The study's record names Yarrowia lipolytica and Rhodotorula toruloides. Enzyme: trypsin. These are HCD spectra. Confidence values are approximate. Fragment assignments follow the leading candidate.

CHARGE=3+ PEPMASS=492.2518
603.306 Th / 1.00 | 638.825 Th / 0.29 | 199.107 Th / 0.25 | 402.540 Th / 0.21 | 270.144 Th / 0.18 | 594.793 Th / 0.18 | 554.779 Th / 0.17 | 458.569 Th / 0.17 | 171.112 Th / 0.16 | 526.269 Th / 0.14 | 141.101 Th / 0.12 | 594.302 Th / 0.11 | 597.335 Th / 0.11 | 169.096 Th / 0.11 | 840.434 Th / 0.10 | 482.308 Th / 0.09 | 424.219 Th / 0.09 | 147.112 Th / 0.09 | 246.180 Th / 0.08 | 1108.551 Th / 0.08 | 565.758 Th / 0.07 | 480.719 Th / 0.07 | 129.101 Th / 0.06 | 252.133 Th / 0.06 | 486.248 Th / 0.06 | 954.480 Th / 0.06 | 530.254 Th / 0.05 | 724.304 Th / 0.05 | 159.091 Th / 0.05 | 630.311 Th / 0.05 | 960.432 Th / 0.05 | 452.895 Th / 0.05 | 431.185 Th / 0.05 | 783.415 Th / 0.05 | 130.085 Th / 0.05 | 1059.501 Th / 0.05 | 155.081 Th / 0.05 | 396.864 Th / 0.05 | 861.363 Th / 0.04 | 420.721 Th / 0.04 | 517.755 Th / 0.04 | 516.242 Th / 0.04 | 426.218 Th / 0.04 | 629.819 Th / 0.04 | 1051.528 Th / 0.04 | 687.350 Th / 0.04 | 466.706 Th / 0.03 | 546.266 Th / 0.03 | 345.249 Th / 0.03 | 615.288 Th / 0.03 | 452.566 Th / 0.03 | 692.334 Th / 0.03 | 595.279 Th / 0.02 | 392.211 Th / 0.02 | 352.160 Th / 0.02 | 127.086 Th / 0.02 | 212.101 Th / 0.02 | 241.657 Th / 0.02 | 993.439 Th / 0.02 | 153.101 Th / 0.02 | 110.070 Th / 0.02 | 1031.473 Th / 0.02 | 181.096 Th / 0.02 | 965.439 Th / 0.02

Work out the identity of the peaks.
y1 (147.11) | y2 (246.18) | y3 (345.25) | y4 (482.31) | y4++ (241.66) | y5 (597.34) | y6 (783.42) | y6++ (392.21) | y7 (840.43) | y7++ (420.72) | y8 (954.48) | y9 (1051.53) | y9++ (526.27) | y10 (1108.55) | y10++ (554.78) | y11++ (603.31) | y11+++ (402.54) | y12++ (638.83) | y12+++ (426.22) | y13++ (687.35) | y13+++ (458.57) | b2 (199.11) | b3 (270.14) | b5 (424.22) | b8 (692.33) | b10 (993.44) | b11++ (565.76) | b12++ (615.29) | y1-H2O (129.10) | y1-NH3 (130.09) | y9-NH3++ (517.76) | y10-NH3++ (546.27) | y11-H2O++ (594.30) | y11-NH3++ (594.79) | y12-H2O++ (629.82) | y12-NH3++ (630.31) | b2-H2O (181.10) | b3-H2O (252.13) | a2 (171.11) | a10 (965.44) | prec-H2O+++ (486.25) | internal PG-CO (127.09) | internal PA-CO (141.10) | internal PG (155.08) | internal PA (169.10) | internal PN (212.10) | internal DHV (352.16) | immonium H (110.07) | immonium W (159.09)

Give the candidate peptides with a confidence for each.
- TPAPGPNGWDHVVK: confident